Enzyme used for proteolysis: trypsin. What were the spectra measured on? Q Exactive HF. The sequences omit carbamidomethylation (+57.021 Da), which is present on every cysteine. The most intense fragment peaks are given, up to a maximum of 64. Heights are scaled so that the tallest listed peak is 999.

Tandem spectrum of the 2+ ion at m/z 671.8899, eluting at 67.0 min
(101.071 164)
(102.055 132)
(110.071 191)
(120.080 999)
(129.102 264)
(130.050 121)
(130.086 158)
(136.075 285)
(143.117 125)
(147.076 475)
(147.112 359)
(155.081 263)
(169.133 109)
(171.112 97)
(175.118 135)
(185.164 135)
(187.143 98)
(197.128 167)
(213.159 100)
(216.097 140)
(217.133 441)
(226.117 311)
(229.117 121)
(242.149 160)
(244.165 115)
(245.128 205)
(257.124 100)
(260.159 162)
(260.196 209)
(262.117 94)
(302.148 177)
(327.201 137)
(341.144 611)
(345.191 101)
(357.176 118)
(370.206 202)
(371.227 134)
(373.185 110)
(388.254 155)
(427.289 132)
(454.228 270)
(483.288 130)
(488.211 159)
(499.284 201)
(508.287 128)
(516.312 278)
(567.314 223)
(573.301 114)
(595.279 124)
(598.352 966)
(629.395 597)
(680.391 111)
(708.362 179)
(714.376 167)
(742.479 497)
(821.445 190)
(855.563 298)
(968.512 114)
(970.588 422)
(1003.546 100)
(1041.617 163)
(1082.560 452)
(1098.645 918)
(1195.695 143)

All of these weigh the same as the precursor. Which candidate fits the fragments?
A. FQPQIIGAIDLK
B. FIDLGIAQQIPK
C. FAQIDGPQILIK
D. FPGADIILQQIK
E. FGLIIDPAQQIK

Option D, FPGADIILQQIK.

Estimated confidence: 0.99
Peak labels: 147.11 y1, 260.20 y2, 388.25 y3, 516.31 y4, 629.40 y5, 742.48 y6, 855.56 y7, 970.59 y8, 1041.62 y9, 1098.65 y10, 1195.70 y11, 598.35 y11^2, 245.13 b2, 302.15 b3, 373.19 b4, 488.21 b5, 714.38 b7, 129.10 y1-H2O, 130.09 y1-NH3, 371.23 y3-NH3, 499.28 y4-NH3, 217.13 a2, 345.19 a4, 155.08 int PG, 226.12 int PGA, 229.12 int DI, 242.15 int LQ, 257.12 int QQ, 341.14 int PGAD, 357.18 int GADI, 370.21 int LQQ, 454.23 int PGADI, 483.29 int ILQQ, 567.31 int PGADII, 101.07 Q immonium, 120.08 F immonium